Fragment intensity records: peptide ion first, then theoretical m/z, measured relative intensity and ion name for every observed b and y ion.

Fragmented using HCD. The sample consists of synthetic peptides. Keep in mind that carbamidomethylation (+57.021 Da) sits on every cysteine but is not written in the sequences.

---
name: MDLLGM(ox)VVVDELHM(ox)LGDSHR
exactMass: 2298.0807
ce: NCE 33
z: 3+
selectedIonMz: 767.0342
msms:
  175.119: 100  # y1
  247.075: 62  # b2
  360.159: 61  # b3
  399.210: 27  # y3
  473.243: 3  # b4
  484.722: 3  # y8^2+
  571.258: 16  # y5
  605.785: 5  # y10^2+
  663.299: 10  # y11^2+
  684.342: 19  # y6
  712.833: 19  # y12^2+
  762.367: 23  # y13^2+
  811.901: 18  # y14^2+
  831.378: 10  # y7
  885.419: 5  # y15^2+
  913.930: 34  # y16^2+
  968.437: 15  # y8
  970.472: 11  # y17^2+
  1325.590: 5  # y11
  1331.659: 11  # b12

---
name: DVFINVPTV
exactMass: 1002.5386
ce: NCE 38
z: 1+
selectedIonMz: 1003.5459
msms:
  118.086: 1  # y1
  215.103: 93  # b2
  219.134: 12  # y2
  316.187: 32  # y3
  362.171: 100  # b3
  415.255: 2  # y4
  475.255: 10  # b4
  529.298: 1  # y5
  589.298: 4  # b5
  688.366: 4  # b6

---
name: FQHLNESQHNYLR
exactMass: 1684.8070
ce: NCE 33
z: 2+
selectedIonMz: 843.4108
msms:
  175.119: 23  # y1
  276.134: 12  # b2
  288.203: 8  # y2
  413.193: 84  # b3
  451.266: 12  # y3
  526.277: 15  # b4
  565.309: 20  # y4
  580.776: 4  # y9^2+
  618.281: 2  # b10^2+
  637.318: 9  # y10^2+
  640.320: 7  # b5
  699.813: 2  # b11^2+
  702.368: 24  # y5
  705.847: 95  # y11^2+
  769.363: 8  # b6
  769.877: 4  # y12^2+
  830.427: 12  # y6
  856.395: 2  # b7
  917.459: 38  # y7
  984.453: 4  # b8
  1046.501: 24  # y8
  1121.512: 3  # b9
  1160.544: 100  # y9
  1235.555: 2  # b10
  1273.628: 56  # y10
  1398.619: 2  # b11
  1410.687: 25  # y11
  1511.703: 1  # b12

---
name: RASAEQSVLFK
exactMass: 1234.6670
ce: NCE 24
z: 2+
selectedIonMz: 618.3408
msms:
  147.113: 35  # y1
  294.181: 55  # y2
  365.678: 3  # b7^2+
  407.265: 21  # y3
  415.212: 8  # b8^2+
  471.754: 14  # b9^2+
  515.257: 9  # b5
  545.288: 8  # b10^2+
  643.316: 3  # b6
  721.424: 5  # y6
  730.348: 12  # b7
  829.416: 58  # b8
  942.500: 100  # b9
  1079.573: 3  # y10
  1089.569: 51  # b10

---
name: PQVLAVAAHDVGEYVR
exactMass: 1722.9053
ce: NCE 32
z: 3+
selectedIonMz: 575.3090
msms:
  175.119: 58  # y1
  226.119: 100  # b2
  325.187: 90  # b3
  437.251: 10  # y3
  438.271: 15  # b4
  487.738: 49  # y8^2+
  501.772: 21  # b10^2+
  523.257: 19  # y9^2+
  551.306: 12  # b11^2+
  558.775: 24  # y10^2+
  608.309: 24  # y11^2+
  623.315: 37  # y5
  643.828: 34  # y12^2+
  644.338: 28  # b13^2+
  722.383: 33  # y6
  749.904: 62  # y14^2+
  813.934: 21  # y15^2+
  837.410: 40  # y7
  974.469: 34  # y8
  1045.506: 14  # y9
  1116.543: 28  # y10

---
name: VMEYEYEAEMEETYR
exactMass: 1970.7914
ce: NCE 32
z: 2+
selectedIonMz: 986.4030
msms:
  175.119: 14  # y1
  231.116: 55  # b2
  338.182: 8  # y2
  360.159: 44  # b3
  439.230: 20  # y3
  523.222: 6  # b4
  568.273: 26  # y4
  652.265: 6  # b5
  697.315: 19  # y5
  828.356: 43  # y6
  957.398: 46  # y7
  1028.435: 86  # y8
  1157.478: 76  # y9
  1320.541: 100  # y10
  1449.584: 48  # y11
  1612.647: 25  # y12
  1741.690: 11  # y13

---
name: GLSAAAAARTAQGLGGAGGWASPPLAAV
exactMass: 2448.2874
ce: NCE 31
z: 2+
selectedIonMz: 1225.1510
msms:
  171.113: 1  # b2
  258.145: 1  # b3
  260.160: 1  # y3
  400.219: 1  # b5
  470.297: 6  # y5
  542.293: 1  # b7
  567.350: 100  # y6
  654.382: 6  # y7
  677.365: 1  # b16^2+
  769.432: 4  # b9
  870.479: 1  # b10
  898.464: 1  # b21^2+
  941.516: 4  # b11
  941.980: 1  # b22^2+
  1069.575: 8  # b12
  1126.596: 2  # b13
  1239.680: 8  # b14
  1296.702: 3  # b15
  1353.723: 2  # b16
  1424.760: 4  # b17
  1481.782: 2  # b18
  1538.803: 3  # b19
  1724.883: 3  # b20
  1795.920: 6  # b21
  1882.952: 14  # b22

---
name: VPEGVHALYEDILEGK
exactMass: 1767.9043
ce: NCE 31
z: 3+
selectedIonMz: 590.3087
msms:
  147.113: 41  # y1
  197.128: 16  # b2
  204.134: 36  # y2
  310.164: 13  # b6^2+
  333.177: 23  # y3
  345.682: 15  # b7^2+
  383.193: 8  # b4
  446.261: 22  # y4
  482.261: 9  # b5
  483.743: 7  # y8^2+
  559.345: 12  # y5
  619.320: 6  # b6
  674.372: 23  # y6
  690.357: 12  # b7
  722.378: 25  # y13^2+
  786.899: 30  # y14^2+
  803.415: 35  # y7
  835.425: 100  # y15^2+
  966.478: 48  # y8
  1079.562: 17  # y9
  1150.599: 15  # y10

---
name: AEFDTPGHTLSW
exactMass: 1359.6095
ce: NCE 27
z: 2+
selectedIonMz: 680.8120
msms:
  201.087: 68  # b2
  205.097: 34  # y1
  292.129: 48  # y2
  348.155: 10  # b3
  399.201: 2  # y7^2+
  405.213: 1  # y3
  449.725: 4  # y8^2+
  463.182: 10  # b4
  506.261: 11  # y4
  535.251: 1  # b10^2+
  564.230: 19  # b5
  578.767: 2  # b11^2+
  580.772: 15  # y10^2+
  643.320: 6  # y5
  645.293: 1  # y11^2+
  661.283: 1  # b6
  700.341: 6  # y6
  718.304: 1  # b7
  797.394: 100  # y7
  855.363: 3  # b8
  898.442: 32  # y8
  1013.469: 28  # y9
  1069.495: 18  # b10
  1156.527: 17  # b11
  1160.537: 39  # y10
  1289.580: 1  # y11

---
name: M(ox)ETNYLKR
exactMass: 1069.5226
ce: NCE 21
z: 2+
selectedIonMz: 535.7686
msms:
  175.119: 47  # y1
  277.085: 61  # b2
  397.730: 24  # y6^2+
  579.361: 17  # y4
  693.404: 27  # y5
  794.452: 100  # y6
  896.418: 18  # b7

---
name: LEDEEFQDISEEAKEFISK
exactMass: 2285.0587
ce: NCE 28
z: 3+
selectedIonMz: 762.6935
msms:
  147.113: 8  # y1
  234.145: 12  # y2
  243.134: 55  # b2
  347.229: 5  # y3
  358.161: 14  # b3
  487.203: 4  # b4
  494.297: 7  # y4
  540.782: 4  # y9^2+
  584.298: 9  # y10^2+
  616.246: 4  # b5
  640.840: 11  # y11^2+
  698.354: 15  # y12^2+
  835.917: 36  # y14^2+
  900.439: 36  # y15^2+
  964.960: 16  # y16^2+
  1022.473: 100  # y17^2+
  1080.557: 6  # y9
  1086.995: 28  # y18^2+
  1167.589: 18  # y10
  1280.673: 7  # y11
  1395.700: 6  # y12